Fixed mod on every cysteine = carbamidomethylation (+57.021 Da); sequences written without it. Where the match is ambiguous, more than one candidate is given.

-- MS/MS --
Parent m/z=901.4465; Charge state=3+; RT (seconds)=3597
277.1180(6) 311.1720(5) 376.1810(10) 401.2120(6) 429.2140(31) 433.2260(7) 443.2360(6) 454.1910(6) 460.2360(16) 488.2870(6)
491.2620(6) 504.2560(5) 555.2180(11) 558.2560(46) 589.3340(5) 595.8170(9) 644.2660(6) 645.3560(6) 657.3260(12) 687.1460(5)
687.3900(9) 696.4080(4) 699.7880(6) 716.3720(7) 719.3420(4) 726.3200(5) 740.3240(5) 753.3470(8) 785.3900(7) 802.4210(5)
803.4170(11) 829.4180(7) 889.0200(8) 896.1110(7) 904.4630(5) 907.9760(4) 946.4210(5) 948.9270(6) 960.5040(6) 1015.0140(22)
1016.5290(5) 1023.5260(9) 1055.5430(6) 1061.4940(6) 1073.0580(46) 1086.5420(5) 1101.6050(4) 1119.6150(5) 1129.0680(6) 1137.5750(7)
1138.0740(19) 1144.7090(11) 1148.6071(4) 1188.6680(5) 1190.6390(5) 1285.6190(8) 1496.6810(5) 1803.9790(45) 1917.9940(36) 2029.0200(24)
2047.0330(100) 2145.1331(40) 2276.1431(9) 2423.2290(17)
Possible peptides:
- [Gln->pyro-Glu]-QGLFEVQDANSQLVAGFLDVKPGMR	0.90
Modifications: cyclisation to pyroglutamate on the N-terminus | Measured neutral mass: 2701.318 Da | Residues the ladder does not order: Q1-F4, D8-L13, G16-L18, V20-K21, P22-R25
Peak annotations: int(FE) (277.12); b4 (429.21); y4 (460.24); b5 (558.26); y11++ (595.82); y12++ (645.36); b6 (657.33); y6 (687.39); b7 (785.39); y7 (802.42); y19-NH3++ (1015.01); y19++ (1023.53); y20++ (1073.06); y10-H2O (1101.61); y10 (1119.62); y21-NH3++ (1129.07); y21++ (1137.58); y11 (1190.64); y18 (1917.99); y19-NH3 (2029.02); y20 (2145.13)

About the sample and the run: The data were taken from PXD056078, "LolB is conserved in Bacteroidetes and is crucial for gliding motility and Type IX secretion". Source organism: Flavobacterium johnsoniae. Proteins were cut into peptides with trypsin. The instrument was timsTOF Pro.